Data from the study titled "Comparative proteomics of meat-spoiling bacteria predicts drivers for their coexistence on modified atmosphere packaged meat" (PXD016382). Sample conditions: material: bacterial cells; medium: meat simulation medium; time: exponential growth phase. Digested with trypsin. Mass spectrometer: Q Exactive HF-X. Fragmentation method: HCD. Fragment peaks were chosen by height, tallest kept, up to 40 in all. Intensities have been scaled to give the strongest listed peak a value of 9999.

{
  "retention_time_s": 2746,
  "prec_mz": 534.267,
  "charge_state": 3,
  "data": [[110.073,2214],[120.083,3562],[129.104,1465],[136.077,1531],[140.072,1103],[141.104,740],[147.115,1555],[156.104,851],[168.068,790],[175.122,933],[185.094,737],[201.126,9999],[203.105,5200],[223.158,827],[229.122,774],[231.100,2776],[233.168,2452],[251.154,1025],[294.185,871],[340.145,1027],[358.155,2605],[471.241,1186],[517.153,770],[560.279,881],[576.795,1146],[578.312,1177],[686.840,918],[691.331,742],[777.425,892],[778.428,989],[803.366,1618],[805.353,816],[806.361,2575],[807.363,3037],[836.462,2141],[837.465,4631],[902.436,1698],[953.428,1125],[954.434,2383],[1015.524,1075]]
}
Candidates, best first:
* DIGYHLVGADYSYK (confidence 99%)
Modifications: none
Calculated monoisotopic mass: 1599.7569 Da
Matched intensity: 39%
Cleavages seen: 7 of 13
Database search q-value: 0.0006
Protein: Peptide ABC transporter substrate-binding protein (RAK27_15785, A0AAW9K989)
Protein positions: 542-555
Order taken from the database: D1-I2, G3-Y4, G8-D10, Y11-Y13
Peaks accounted for:
110.073  immonium H
129.104  y1-H2O+
136.077  immonium Y
147.115  y1+
201.126  a2+
229.122  b2+
358.155  int. GYH
471.241  int. IGYH
560.279  y4+
576.795  y10++
686.840  y12++
803.366  y7+
902.436  y8+
1015.524  y9+